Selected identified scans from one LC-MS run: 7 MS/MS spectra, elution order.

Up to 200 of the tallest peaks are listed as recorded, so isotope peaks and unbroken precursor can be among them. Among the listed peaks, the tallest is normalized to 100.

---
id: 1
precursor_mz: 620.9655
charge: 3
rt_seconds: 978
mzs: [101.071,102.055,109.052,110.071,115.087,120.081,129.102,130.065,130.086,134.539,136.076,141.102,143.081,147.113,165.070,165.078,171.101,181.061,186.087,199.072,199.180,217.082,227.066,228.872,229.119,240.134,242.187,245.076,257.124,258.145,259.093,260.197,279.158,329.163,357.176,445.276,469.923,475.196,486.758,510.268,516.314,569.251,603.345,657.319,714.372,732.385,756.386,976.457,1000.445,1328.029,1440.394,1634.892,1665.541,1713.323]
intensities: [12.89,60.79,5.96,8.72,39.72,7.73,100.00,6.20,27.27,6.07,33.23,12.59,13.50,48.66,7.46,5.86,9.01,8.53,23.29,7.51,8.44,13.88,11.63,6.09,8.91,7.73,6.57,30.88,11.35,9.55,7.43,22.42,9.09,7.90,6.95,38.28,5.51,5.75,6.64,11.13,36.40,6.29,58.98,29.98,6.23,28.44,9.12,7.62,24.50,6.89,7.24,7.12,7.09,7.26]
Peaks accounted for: y1 +K = 147.113; y2 +L = 260.197; y4 +GQ = 445.276; y5 +A = 516.314; y6 +S = 603.345; y7 +E = 732.385; y9 +DE = 976.457; b2 +AA = 143.081; b6 = 657.319; b6^2 = 329.163; b7 +V = 756.386; y1-H2O = 129.102; y1-NH3 = 130.086; y2-H2O = 242.187; y7-H2O = 714.372; b5-H2O = 510.268; a2 = 115.087; GQ internal = 186.087; ES-H2O internal = 199.072; ES internal = 217.082; ED-H2O internal = 227.066; EV internal = 229.119; EK-H2O internal = 240.134; ED internal = 245.076; AGQ internal = 257.124; EK internal = 258.145; EE internal = 259.093; QEV internal = 357.176; Q immonium = 101.071; E immonium = 102.055
Assignment: AAEKQEVEDEESAGQLK
P(correct): 99%
Observed mass: 1859.875 Da
Residues whose order the peaks leave open: E3-E6, D9-E10, G14-Q15

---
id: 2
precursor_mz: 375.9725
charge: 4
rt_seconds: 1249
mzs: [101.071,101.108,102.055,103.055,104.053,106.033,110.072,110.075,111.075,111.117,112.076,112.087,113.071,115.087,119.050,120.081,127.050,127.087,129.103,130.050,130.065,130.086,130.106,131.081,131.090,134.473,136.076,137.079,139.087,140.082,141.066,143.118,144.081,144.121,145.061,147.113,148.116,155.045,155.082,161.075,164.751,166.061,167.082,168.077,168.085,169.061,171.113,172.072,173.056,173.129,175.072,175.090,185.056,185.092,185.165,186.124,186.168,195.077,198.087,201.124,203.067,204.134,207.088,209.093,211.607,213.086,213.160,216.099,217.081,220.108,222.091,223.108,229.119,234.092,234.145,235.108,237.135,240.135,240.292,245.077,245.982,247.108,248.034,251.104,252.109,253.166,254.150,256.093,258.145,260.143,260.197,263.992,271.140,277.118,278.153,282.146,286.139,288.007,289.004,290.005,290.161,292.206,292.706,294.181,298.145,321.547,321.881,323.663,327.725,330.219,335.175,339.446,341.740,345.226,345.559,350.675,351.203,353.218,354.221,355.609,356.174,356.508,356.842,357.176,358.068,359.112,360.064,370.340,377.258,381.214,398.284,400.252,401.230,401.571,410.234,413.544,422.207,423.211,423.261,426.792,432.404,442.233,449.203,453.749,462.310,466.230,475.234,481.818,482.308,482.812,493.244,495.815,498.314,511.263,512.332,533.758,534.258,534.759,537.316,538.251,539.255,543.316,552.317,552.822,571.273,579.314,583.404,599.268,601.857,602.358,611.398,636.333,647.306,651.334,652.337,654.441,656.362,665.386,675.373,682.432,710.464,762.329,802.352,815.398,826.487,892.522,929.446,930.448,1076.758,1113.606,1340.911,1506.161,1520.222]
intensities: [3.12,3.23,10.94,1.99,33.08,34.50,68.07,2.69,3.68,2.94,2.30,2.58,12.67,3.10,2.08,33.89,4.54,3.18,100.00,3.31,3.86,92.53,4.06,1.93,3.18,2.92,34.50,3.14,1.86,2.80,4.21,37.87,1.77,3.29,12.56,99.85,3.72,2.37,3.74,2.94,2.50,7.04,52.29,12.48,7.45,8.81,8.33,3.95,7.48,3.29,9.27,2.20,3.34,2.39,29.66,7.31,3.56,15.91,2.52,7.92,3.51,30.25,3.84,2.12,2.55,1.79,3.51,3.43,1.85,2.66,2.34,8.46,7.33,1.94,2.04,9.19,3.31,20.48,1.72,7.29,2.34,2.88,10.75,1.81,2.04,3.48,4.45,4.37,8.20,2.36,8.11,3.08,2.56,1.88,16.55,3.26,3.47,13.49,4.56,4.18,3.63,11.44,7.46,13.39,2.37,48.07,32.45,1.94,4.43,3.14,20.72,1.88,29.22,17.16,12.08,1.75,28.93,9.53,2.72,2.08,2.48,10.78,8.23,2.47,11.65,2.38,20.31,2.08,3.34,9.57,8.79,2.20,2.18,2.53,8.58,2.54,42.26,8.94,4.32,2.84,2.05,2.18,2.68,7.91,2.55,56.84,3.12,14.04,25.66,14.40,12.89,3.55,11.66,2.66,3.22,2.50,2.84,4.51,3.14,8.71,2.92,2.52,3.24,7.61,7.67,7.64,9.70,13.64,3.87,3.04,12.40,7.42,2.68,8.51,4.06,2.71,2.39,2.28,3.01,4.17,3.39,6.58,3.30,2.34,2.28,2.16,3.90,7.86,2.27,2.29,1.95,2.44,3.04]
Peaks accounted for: y1 +K = 147.113; y2 +M = 278.153; y3 +G = 335.175; y4 +S = 422.207; y4^2 = 211.607; y5 +A = 493.244; y11^2 = 552.317; y12^2 +V = 601.857; y12^3 = 401.571; y1-H2O = 129.103; y1-NH3 = 130.086; y2-H2O = 260.143; y5-H2O = 475.234; y11-H2O^2 = 543.316; b2-H2O = 168.077; b2-NH3 = 169.061; b3-NH3 = 282.146; b4-NH3 = 381.214; b10-H2O^2 = 495.815; a1 = 101.071; ASG-H2O internal = 198.087; ASG internal = 216.099; VAS-H2O internal = 240.135; VAS internal = 258.145; K immonium = 101.108; M immonium = 104.053; R-NH3 immonium = 112.087; y1-NH3 13C = 131.090; y1 13C = 148.116; y4 13C = 423.211; y12^2 13C = 602.358
Assignment: QGLVIRKGGVASGMK
P(correct): 99%
Observed mass: 1499.861 Da
Residues whose order the peaks leave open: Q1-L3, I5-V10

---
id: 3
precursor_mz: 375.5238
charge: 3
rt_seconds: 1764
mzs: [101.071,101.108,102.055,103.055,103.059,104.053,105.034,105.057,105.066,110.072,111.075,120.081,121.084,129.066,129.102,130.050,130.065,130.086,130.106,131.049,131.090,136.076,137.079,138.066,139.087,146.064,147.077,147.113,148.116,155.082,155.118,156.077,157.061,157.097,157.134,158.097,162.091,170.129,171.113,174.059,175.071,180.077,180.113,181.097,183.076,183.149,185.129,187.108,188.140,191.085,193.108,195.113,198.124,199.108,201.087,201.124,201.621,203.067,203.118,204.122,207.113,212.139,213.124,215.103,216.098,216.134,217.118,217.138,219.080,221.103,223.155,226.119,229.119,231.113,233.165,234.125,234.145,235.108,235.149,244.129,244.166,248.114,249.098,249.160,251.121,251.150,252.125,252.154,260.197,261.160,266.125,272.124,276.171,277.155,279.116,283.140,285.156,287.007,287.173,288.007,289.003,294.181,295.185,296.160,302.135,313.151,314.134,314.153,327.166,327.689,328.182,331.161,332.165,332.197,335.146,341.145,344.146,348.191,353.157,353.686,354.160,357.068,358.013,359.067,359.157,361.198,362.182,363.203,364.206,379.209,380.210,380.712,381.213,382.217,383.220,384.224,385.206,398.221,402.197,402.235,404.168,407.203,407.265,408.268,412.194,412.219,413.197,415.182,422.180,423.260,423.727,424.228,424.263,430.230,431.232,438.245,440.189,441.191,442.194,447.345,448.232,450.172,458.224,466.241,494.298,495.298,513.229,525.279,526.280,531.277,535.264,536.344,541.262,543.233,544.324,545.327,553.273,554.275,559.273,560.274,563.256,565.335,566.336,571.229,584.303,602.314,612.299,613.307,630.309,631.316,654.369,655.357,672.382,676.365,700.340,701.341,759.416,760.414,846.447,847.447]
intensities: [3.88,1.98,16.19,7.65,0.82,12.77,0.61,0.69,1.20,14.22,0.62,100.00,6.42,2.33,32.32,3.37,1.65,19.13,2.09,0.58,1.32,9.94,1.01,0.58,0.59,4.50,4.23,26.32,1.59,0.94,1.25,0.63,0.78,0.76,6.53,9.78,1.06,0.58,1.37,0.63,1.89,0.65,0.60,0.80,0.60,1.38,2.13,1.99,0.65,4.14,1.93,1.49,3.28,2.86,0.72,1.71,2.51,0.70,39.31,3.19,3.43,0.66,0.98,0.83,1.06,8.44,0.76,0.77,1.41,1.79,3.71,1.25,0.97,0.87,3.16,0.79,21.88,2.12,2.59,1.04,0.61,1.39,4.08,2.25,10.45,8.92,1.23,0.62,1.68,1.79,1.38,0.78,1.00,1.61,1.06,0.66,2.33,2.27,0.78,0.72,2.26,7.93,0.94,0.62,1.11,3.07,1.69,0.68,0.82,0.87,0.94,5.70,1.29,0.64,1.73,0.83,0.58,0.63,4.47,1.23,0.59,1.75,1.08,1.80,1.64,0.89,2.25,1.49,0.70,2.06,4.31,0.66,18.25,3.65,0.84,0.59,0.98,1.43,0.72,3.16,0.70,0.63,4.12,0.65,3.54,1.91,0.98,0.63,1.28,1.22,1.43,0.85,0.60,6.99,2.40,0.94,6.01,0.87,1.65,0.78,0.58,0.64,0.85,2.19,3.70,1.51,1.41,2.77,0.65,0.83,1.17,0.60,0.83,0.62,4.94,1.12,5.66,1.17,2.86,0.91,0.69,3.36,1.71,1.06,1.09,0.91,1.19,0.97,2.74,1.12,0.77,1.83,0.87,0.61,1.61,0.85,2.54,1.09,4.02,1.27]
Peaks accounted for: y1 +K = 147.113; y2 +F = 294.181; y3 +L = 407.265; y4 +H = 544.324; y5 +Q = 672.382; y6 +S = 759.416; y6^2 = 380.210; y7 +S = 846.447; y7^2 = 423.727; b2 +FM = 279.116; y1-H2O = 129.102; y1-NH3 = 130.086; y2-H2O = 276.171; y2-NH3 = 277.155; y5-NH3 = 655.357; y5-NH3^2 = 328.182; a2 = 251.121; SQH-H2O internal = 335.146; SQH internal = 353.157; QHL internal = 379.209; HLF internal = 398.221; SSQH internal = 440.189; SQHL internal = 466.241; QHLF internal = 526.280; Q immonium = 101.071; K immonium = 101.108; M immonium = 104.053; H immonium = 110.072; F immonium = 120.081; M immonium 13C = 105.057; H immonium 13C = 111.075; F immonium 13C = 121.084; y1-NH3 13C = 131.090; y1 13C = 148.116; a2 13C = 252.125; y2 13C = 295.185; SQH internal 13C = 354.160; y6^2 13C = 380.712; y3 13C = 408.268; y7^2 13C = 424.228; SSQH internal 13C = 441.191; y4 13C = 545.327; y6 13C = 760.414; y7 13C = 847.447
Assignment: FMSSQHLFK
P(correct): 99%
Observed mass: 1123.550 Da
Residues whose order the peaks leave open: F1-M2
Likely co-fragmented peptide: KSDVEAIFSK, 3+, precursor 375.21. Ions: b2 = 216.134; y2 = 234.145; b3 = 331.161; y3 = 381.213; b4 = 430.230; y4 = 494.298; b5 = 559.273; y5 = 565.335; b6 = 630.309

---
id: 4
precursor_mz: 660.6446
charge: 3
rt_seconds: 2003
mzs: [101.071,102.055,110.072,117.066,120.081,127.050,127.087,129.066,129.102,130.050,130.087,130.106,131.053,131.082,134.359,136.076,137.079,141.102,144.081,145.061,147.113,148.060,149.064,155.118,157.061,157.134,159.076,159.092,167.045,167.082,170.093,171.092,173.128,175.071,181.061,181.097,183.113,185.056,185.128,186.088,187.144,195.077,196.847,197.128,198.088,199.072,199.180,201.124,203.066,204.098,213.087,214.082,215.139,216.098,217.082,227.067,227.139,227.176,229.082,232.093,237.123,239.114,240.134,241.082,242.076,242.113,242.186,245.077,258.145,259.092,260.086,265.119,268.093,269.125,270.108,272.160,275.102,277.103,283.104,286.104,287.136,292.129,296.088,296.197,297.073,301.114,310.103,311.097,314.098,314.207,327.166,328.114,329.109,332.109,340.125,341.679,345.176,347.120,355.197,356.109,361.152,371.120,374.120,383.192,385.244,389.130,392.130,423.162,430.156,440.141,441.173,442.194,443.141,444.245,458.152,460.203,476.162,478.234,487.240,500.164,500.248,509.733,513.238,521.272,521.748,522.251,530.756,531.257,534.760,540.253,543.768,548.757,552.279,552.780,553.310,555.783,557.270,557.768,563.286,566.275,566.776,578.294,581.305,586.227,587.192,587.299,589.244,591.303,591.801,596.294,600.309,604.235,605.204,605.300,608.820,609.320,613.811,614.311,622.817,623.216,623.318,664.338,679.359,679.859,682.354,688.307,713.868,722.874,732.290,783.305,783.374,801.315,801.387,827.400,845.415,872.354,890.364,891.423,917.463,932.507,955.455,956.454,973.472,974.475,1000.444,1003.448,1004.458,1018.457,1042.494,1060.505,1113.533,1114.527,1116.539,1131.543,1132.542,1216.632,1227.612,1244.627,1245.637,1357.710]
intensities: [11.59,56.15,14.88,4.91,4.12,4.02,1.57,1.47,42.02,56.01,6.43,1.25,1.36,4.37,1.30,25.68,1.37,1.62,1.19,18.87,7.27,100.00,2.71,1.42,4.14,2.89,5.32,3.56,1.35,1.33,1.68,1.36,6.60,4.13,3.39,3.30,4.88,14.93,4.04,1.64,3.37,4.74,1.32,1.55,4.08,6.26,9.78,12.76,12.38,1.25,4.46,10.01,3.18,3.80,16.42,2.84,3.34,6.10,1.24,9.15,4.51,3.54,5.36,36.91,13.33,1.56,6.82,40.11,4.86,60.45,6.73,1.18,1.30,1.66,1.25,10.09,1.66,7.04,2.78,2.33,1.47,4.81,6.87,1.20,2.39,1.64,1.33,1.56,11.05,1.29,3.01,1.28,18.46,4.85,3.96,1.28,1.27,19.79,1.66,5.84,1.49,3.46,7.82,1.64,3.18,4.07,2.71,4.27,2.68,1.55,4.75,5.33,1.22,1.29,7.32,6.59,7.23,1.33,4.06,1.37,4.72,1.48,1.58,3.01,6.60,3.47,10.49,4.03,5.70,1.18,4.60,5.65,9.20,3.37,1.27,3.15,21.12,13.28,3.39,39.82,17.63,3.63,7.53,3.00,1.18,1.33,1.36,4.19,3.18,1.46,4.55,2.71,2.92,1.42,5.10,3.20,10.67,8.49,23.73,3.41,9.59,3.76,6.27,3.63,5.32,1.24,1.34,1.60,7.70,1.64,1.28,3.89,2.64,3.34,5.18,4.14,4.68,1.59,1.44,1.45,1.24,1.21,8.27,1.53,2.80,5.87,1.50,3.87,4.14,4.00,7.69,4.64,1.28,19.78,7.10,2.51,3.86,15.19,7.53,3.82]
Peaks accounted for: y1 +E = 148.060; y2 +E = 277.103; y3 +D = 392.130; y6 +SGS = 623.216; b2 +LK = 242.186; b4 +SD = 444.245; b5 +H = 581.305; b6 +T = 682.354; b6^2 = 341.679; b7 +Y = 845.415; b8 +Q = 973.472; b8^2 = 487.240; b9 +S = 1060.505; b9^2 = 530.756; b10 +A = 1131.543; b10^2 = 566.275; b11 +L = 1244.627; b11^2 = 622.817; b12 +L = 1357.710; b12^2 = 679.359; b13^2 +S = 722.874; y1-H2O = 130.050; y2-H2O = 259.092; y3-H2O = 374.120; y6-H2O = 605.204; b6-H2O = 664.338; b7-H2O = 827.400; b8-H2O = 955.455; b8-H2O^2 = 478.234; b9-H2O = 1042.494; b9-H2O^2 = 521.748; b10-H2O = 1113.533; b10-H2O^2 = 557.270; b11-H2O^2 = 613.811; b13-H2O^2 = 713.868; a5 = 553.310; a11 = 1216.632; SG-CO internal = 117.066; SG-H2O internal = 127.050; SA-CO internal = 131.082; SG internal = 145.061; AL-CO internal = 157.134; SA internal = 159.076; LS-CO internal = 173.128; SD-CO internal = 175.071; LS-H2O internal = 183.113; SD-H2O internal = 185.056; AL internal = 185.128; QS-H2O internal = 198.088; LL-CO internal = 199.180; LS internal = 201.124; SD internal = 203.066; SGS-H2O internal = 214.082; QS internal = 216.098; DE-CO internal = 217.082; DE-H2O internal = 227.067; LL internal = 227.176; SGS internal = 232.093; TY-CO internal = 237.123; HT internal = 239.114; LSG-H2O internal = 240.134; GSD-H2O internal = 242.076; DE internal = 245.077; LSG internal = 258.145; GSD internal = 260.086; TY internal = 265.119; QSA-H2O internal = 269.125; SAL internal = 272.160; QSA internal = 287.136; YQ internal = 292.129; LLS-H2O internal = 296.197; SDE-H2O internal = 314.098; LLS internal = 314.207; SDE internal = 332.109; SDH internal = 340.125; LSGS internal = 345.176; SGSD internal = 347.120; SALL internal = 385.244; GSDE internal = 389.130; SDHT internal = 441.173; Q immonium = 101.071; E immonium = 102.055; H immonium = 110.072; Y immonium = 136.076; y1-H2O 13C = 131.053; Y immonium 13C = 137.079; y1 13C = 149.064; b9-H2O^2 13C = 522.251; b9^2 13C = 531.257; b10-H2O^2 13C = 557.768; b10^2 13C = 566.776; b11-H2O^2 13C = 614.311; b11^2 13C = 623.318; b12^2 13C = 679.859; b8-H2O 13C = 956.454; b8 13C = 974.475; b10-H2O 13C = 1114.527; b10 13C = 1132.542; b11 13C = 1245.637
Assignment: LKSDHTYQSALLSGSDEE
P(correct): 99%
Observed mass: 1978.912 Da
Residues whose order the peaks leave open: L1-K2, S3-D4, G14-S15

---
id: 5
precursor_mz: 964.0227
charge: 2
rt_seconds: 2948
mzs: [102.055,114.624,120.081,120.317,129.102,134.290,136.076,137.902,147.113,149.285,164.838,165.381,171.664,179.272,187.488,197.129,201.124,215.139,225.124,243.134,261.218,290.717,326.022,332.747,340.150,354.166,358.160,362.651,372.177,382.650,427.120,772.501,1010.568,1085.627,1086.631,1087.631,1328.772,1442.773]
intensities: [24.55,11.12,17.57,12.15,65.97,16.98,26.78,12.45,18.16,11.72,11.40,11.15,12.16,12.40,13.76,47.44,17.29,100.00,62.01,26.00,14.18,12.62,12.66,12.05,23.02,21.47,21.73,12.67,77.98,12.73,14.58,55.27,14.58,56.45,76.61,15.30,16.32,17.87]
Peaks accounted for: y1 +K = 147.113; y6 = 772.501; y9 +PTD = 1085.627; y12 +DIE = 1442.773; b2 +EI = 243.134; b3 +E = 372.177; y1-H2O = 129.102; b2-H2O = 225.124; b3-H2O = 354.166; a1 = 102.055; a2 = 215.139; EID-H2O internal = 340.150; EID internal = 358.160; y9 13C = 1086.631; y9 13C2 = 1087.631
Assignment: EIEIDIEPTDKVERIK
P(correct): 90%
Observed mass: 1926.031 Da
Residues whose order the peaks leave open: E1-I2, D5-E7, P8-D10, K11-I15

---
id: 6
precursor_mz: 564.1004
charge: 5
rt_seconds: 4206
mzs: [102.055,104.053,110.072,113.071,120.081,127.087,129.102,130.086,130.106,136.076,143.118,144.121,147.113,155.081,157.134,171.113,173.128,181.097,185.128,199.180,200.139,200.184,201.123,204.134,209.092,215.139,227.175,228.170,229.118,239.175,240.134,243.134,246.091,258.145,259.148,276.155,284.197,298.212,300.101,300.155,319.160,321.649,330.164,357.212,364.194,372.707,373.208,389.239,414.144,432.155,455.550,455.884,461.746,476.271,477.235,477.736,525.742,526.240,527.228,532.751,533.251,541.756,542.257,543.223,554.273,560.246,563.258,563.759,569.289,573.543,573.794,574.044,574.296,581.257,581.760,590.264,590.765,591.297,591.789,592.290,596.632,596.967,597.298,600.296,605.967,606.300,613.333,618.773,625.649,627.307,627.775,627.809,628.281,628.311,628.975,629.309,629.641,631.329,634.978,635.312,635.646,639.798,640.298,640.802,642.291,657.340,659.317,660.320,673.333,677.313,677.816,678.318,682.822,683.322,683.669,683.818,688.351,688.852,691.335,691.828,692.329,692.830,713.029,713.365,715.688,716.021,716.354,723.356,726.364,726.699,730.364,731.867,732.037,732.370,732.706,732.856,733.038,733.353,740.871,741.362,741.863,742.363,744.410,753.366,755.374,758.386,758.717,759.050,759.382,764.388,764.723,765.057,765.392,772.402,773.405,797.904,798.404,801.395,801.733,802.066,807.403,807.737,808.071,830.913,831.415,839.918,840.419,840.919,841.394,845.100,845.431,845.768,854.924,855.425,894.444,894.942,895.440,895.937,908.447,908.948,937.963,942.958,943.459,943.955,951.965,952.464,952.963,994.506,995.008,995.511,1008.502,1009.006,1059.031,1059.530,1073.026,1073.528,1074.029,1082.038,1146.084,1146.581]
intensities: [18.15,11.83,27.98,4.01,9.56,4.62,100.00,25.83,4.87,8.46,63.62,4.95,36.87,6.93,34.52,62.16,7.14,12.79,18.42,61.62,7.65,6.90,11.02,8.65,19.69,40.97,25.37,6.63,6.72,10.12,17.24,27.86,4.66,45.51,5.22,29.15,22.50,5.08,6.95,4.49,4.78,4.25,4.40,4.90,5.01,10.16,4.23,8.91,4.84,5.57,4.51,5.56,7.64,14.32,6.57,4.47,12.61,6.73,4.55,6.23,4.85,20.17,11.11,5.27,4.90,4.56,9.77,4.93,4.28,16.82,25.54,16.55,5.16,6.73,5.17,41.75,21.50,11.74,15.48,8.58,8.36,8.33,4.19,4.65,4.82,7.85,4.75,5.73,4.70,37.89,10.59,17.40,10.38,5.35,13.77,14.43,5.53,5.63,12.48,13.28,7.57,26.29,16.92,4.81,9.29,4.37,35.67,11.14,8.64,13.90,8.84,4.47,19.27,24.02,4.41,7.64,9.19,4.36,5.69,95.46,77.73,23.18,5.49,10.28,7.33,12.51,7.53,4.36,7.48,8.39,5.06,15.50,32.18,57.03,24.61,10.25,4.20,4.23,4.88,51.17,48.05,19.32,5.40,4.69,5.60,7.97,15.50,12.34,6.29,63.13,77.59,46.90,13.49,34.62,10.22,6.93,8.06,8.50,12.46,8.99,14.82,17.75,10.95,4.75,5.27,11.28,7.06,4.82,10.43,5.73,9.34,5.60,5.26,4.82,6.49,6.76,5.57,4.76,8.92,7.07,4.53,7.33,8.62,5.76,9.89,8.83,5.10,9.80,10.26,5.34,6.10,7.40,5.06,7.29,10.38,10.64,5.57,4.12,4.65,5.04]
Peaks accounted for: y1 +K = 147.113; y2 +E = 276.155; y3 +I = 389.239; y4 +S = 476.271; y5 +H = 613.333; y10^2 = 631.329; y11^2 +N = 688.351; y12^2 +S = 731.867; y18^3 = 713.029; y19^3 +G = 732.037; y20^2 +P = 1146.084; y20^3 = 764.388; y21^3 +E = 807.403; y22^3 +I = 845.100; b2 +VA = 171.113; b3 +I = 284.197; y1-H2O = 129.102; y1-NH3 = 130.086; y2-H2O = 258.145; y12-NH3^2 = 723.356; y13-H2O^2 = 772.402; a2 = 143.118; AII internal = 298.212; SIE internal = 330.164; NYER internal = 563.258; E immonium = 102.055; H immonium = 110.072; F immonium = 120.081; Y immonium = 136.076; y1-H2O 13C = 130.106; a2 13C = 144.121; y2-H2O 13C = 259.148; y11^2 13C = 688.852; y18^3 13C = 713.365; y19^3 13C = 732.370; y19^3 13C2 = 732.706; y19^3 13C3 = 733.038; y20^3 13C = 764.723; y20^3 13C2 = 765.057; y20^3 13C3 = 765.392; y21^3 13C = 807.737; y21^3 13C2 = 808.071; y22^3 13C = 845.431; y22^3 13C2 = 845.768; y20^2 13C = 1146.581
Assignment: VAIIEPGGFRTNVSNYERLSHSIEK
P(correct): 99%
Observed mass: 2815.466 Da
Residues whose order the peaks leave open: V1-A2, G8-V13, Y16-S20

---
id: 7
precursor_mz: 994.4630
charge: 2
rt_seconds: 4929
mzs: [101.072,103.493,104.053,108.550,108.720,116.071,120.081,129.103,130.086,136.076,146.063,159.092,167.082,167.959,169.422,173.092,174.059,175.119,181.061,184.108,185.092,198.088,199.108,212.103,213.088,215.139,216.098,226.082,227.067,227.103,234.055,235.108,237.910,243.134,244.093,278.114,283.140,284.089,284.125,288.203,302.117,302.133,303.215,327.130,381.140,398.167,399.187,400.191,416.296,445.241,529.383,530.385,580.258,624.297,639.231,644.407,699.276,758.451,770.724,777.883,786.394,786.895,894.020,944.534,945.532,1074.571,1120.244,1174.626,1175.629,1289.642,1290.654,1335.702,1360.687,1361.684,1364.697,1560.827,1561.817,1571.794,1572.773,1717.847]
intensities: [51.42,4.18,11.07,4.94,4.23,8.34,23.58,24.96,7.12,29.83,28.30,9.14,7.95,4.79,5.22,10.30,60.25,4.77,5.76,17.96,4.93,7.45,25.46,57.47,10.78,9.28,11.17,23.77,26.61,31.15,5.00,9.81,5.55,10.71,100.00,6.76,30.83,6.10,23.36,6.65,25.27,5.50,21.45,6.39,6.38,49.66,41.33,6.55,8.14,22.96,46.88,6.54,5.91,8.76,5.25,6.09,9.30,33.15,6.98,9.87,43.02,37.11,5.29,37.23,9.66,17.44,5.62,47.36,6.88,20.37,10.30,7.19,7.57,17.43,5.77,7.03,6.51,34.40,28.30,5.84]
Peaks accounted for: y2 +RK = 303.215; y3 +L = 416.296; y4 +I = 529.383; y5 +D = 644.407; y6 +N = 758.451; y7 +W = 944.534; y9 +TE = 1174.626; y10 +D = 1289.642; y11 +A = 1360.687; y13 +PN = 1571.794; y13^2 = 786.394; b1 +[Acetyl]-M = 174.059; b2 +Q = 302.117; b6 = 699.276; y1-H2O = 129.103; y1-NH3 = 130.086; y13-NH3^2 = 777.883; a1 = 146.063; PNA internal = 283.140; DPN internal = 327.130; DPNA internal = 398.167; Q immonium = 101.072; M immonium = 104.053; W immonium = 159.092; y4 13C = 530.385; y13^2 13C = 786.895; y7 13C = 945.532; y9 13C = 1175.629; y10 13C = 1290.654
Assignment: [Acetyl]-MQDPNADTEWNDILRK
P(correct): 99%
Observed mass: 1986.911 Da
Residues whose order the peaks leave open: P4-N5, T8-E9, R15-K16

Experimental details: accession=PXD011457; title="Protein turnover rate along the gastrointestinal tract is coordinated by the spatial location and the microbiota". Source organism: Mus musculus. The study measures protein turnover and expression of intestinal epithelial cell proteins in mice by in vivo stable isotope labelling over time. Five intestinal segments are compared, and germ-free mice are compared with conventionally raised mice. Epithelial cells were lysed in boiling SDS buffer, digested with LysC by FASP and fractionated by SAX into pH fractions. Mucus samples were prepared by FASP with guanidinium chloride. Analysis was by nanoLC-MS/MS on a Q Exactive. Conditions of this sample: fraction: SAX fraction pH 3. The data were collected using HCD fragmentation.